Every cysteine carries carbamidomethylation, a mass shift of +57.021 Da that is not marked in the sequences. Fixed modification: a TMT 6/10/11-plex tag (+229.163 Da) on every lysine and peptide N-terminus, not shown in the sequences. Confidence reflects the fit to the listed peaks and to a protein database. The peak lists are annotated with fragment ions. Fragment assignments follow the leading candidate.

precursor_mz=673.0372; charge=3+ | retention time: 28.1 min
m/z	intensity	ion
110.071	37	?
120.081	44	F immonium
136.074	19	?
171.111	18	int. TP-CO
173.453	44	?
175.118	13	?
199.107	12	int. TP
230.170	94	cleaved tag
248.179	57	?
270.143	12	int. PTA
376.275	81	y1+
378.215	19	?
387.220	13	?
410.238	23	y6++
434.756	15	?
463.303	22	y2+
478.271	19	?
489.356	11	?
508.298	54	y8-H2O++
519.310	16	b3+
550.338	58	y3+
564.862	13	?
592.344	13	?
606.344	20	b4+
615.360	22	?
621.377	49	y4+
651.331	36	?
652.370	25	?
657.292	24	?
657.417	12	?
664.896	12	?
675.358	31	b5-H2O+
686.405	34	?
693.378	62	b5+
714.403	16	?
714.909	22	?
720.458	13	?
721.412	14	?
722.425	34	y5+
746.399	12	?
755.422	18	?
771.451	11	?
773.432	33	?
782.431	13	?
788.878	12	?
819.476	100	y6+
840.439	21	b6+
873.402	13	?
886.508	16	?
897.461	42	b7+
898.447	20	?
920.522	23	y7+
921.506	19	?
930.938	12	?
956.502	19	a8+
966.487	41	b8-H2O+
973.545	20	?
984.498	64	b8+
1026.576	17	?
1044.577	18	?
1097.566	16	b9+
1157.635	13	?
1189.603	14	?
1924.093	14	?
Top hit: AAFSSFGSITPTASSK
Estimated confidence: 0.99
Could also be: -
Modified residues: only the fixed ones
Molecular formula: C85[13C]8H147N19[15N]2O28
Bonds covered: 13 of 15
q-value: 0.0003
Measured neutral mass: 2016.090 Da

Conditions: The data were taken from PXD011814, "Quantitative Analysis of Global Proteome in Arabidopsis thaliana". Sampled organism(s): Arabidopsis thaliana. Liquid nitrogen grinding, urea lysis, TCA precipitation, trypsin digestion, TMT 6-plex labelling, high pH RP-HPLC into 18 fractions, nanoLC-MS/MS on Q Exactive with EASY-nLC 1000. enzyme=trypsin. The measurements used Q Exactive as the mass spectrometer and HCD for fragmentation.